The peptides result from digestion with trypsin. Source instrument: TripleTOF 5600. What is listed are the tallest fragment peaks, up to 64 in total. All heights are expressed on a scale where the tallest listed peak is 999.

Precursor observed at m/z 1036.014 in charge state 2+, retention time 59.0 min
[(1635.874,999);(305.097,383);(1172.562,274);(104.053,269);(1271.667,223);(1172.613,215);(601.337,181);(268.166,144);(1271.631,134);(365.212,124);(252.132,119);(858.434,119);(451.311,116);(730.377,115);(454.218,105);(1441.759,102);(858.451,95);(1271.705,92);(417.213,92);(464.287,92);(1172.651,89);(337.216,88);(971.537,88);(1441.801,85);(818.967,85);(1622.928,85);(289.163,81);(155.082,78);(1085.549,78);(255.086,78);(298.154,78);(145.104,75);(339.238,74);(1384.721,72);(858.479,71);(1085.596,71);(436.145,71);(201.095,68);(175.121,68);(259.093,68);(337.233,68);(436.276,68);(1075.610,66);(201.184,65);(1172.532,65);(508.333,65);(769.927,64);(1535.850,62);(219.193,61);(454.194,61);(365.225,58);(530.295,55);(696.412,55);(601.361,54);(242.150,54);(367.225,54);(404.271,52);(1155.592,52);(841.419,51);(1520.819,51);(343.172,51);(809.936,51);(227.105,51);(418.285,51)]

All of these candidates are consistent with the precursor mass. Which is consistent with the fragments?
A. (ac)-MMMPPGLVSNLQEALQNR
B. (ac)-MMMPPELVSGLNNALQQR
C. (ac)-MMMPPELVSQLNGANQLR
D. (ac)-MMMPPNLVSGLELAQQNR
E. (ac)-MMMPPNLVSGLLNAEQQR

Option: A; peptide: (ac)-MMMPPGLVSNLQEALQNR.

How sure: 99%
Annotation:
y15: 1635.87
b2: 305.10
immonium M: 104.05
y11: 1271.67
y10: 1172.61
y5: 601.34
internal-PGL: 268.17
internal-PPG: 252.13
y6: 730.38
y13: 1441.76
y7: 858.45
y3: 417.21
internal-PPGLV: 464.29
y8: 971.54
y2: 289.16
internal-PG: 155.08
y9: 1085.55
b3: 436.15
y1: 175.12
y14++: 769.93
y4: 530.30
internal-LQ: 242.15
y10-NH3: 1155.59
y7-NH3: 841.42
y14-H2O: 1520.82
y15-NH3++: 809.94